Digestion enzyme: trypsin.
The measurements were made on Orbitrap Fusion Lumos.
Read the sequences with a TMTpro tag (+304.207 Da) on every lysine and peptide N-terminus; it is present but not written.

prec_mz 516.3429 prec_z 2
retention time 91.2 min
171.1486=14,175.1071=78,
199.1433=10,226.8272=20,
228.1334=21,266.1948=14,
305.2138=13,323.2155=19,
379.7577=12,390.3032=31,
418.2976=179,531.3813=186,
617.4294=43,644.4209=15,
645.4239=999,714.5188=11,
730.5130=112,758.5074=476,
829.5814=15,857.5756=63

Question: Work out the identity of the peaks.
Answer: 175.1071 -> y2+, 418.2976 -> b1+, 531.3813 -> b2+, 645.4239 -> b3+, 758.5074 -> b4+, 857.5756 -> b5+, 390.3032 -> a1+, 617.4294 -> a3+, 730.5130 -> a4+, 829.5814 -> a5+, 171.1486 -> int. VV-CO, 199.1433 -> int. VV, 228.1334 -> int. LN, 305.2138 -> cleaved tag

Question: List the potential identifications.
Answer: LLNLVVG
Confidence: 90%